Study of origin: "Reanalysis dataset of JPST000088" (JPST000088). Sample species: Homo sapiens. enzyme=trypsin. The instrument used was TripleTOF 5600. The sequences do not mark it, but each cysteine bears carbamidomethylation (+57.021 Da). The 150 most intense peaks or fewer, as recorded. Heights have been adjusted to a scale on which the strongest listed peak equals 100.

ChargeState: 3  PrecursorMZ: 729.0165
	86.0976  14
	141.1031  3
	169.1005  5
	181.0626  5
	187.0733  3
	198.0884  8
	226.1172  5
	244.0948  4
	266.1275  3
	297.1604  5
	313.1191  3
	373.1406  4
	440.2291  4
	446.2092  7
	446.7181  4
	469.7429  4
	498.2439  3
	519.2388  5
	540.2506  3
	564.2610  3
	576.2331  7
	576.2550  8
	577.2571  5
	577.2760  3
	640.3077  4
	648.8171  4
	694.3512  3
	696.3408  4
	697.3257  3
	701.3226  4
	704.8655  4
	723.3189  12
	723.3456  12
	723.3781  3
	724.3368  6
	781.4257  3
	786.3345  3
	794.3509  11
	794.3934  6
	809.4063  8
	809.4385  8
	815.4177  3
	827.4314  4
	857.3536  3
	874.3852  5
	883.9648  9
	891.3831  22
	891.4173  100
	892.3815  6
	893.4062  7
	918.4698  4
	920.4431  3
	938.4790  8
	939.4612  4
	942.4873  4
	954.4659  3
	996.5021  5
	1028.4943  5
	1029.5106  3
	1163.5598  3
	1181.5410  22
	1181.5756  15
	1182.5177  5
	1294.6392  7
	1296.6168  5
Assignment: VPQAGGEGLEGADIPAFGPCSR - very likely, 90%
Mods: only the fixed ones
Formula: C93H145N27O32S
Calculated monoisotopic mass: 2184.0270 Da
Mass error: +0.3 ppm
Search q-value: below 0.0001
Protein: LRRN4 C-terminal-like protein (LRRN4CL, Q8ND94)
Position in protein: 164-185
Species: Homo sapiens
Order taken from the database: V1-G8, E10-D13, P19-R22
Assignments:
- y8, 891.4173
- b13, 1181.5410
- immonium L/I, 86.0976
- y6, 723.3189
- p-17^3+, 723.3456
- y7, 794.3509
- y5, 576.2550
- b9, 809.4063
- b14, 1294.6392
- y8^2+, 446.2092
- y5 isotope, 577.2571
- internal-PQ, 226.1172
- y4, 519.2388
- y8-17, 874.3852
- internal-GGE, 244.0948
- b8, 696.3408
- b10-18, 920.4431